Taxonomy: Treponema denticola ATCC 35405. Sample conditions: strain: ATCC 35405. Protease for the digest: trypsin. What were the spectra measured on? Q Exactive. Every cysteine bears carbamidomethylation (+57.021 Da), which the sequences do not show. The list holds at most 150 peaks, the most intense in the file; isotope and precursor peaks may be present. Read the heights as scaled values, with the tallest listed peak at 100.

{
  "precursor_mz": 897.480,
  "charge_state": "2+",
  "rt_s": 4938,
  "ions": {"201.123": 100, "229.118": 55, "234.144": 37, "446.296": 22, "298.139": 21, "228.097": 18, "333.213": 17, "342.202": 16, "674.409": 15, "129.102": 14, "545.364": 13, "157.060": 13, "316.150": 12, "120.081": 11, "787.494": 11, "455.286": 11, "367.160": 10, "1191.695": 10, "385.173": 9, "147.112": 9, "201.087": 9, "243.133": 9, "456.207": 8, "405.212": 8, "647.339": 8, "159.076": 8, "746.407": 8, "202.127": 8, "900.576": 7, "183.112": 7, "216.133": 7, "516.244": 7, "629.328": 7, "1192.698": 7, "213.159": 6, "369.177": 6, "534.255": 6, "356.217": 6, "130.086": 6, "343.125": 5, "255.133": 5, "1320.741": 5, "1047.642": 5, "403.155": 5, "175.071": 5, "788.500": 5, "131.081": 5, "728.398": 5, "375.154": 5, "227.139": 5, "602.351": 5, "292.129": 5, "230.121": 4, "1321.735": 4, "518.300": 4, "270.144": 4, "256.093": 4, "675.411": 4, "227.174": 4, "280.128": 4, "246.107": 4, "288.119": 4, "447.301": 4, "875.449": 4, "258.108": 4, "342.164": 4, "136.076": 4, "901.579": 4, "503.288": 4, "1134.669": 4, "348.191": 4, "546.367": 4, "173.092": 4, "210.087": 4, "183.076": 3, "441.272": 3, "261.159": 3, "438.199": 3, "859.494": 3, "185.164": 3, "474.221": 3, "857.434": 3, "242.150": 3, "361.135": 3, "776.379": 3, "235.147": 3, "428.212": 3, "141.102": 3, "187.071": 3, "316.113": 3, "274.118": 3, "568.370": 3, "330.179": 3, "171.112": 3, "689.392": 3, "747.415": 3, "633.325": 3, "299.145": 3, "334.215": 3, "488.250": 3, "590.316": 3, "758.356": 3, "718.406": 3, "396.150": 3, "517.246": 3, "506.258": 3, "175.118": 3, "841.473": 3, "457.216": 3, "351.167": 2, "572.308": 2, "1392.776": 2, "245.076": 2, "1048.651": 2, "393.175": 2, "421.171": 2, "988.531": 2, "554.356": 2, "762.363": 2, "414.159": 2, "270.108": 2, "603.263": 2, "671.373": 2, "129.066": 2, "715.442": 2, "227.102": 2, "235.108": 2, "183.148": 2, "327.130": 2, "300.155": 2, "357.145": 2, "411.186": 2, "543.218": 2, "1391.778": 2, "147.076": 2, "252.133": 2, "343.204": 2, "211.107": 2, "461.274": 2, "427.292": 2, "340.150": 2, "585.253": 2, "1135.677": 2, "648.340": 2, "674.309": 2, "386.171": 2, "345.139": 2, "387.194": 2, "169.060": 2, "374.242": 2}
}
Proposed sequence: DLSSAEGSFLIEVLVSK, near certain, 99%
Modifications: none
Chemical formula: C80H132N18O28
Theoretical neutral mass: 1792.9458 Da
Intensity explained: 72%
Backbone bonds with an ion: 15 of 16
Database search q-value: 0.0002
Stretches of unproven order: D1-L2
Interpreted peaks: 120.081 = immonium F, 129.102 = y1-H2O, 130.086 = y1-NH3, 131.081 = int. SA-CO, 147.076 = int. SS-CO, 147.112 = y1, 157.060 = int. SS-H2O, 159.076 = int. SA, 169.060 = int. EG-H2O, 173.092 = int. AE-CO, 175.071 = int. SS, 183.076 = int. AE-H2O, 185.164 = int. VL-CO, 187.071 = int. EG, 201.087 = int. AE, 201.123 = a2, 202.127 = a2 M+1, 211.107 = b2-H2O, 213.159 = int. VL, 216.133 = y2-H2O, 227.174 = int. LI, 228.097 = int. SSA-H2O, 229.118 = b2, 230.121 = b2 M+1, 234.144 = y2, 235.108 = int. SF, 235.147 = y2 M+1, 243.133 = int. IE, 246.107 = int. SSA, 258.108 = int. AEG, 261.159 = int. FL, 270.108 = int. SAE-H2O, 274.118 = int. GSF-H2O, 288.119 = int. SAE, 292.129 = int. GSF, 298.139 = b3-H2O, 299.145 = b3-H2O M+1, 316.150 = b3, 330.179 = int. SFL-H2O, 333.213 = y3, 334.215 = y3 M+1, 342.202 = int. IEV, 343.204 = int. IEV M+1, 345.139 = int. SAEG, 348.191 = int. SFL, 356.217 = int. LIE, 374.242 = int. FLI, 385.173 = b4-H2O, 405.212 = int. GSFL, 421.171 = int. EGSF, 441.272 = int. EVLV, 446.296 = y4, 447.301 = y4 M+1, 455.286 = int. LIEV, 456.207 = b5-H2O, 461.274 = int. SFLI, 474.221 = b5, 503.288 = int. FLIE, 545.364 = y5, 546.367 = y5 M+1, 585.253 = b6-H2O, 603.263 = b6, 674.409 = y6, 675.411 = y6 M+1, 787.494 = y7, 788.500 = y7 M+1, 900.576 = y8, 901.579 = y8 M+1, 1047.642 = y9, 1048.651 = y9 M+1, 1134.669 = y10, 1135.677 = y10 M+1, 1191.695 = y11, 1192.698 = y11 M+1, 1320.741 = y12, 1321.735 = y12 M+1, 1391.778 = y13, 1392.776 = y13 M+1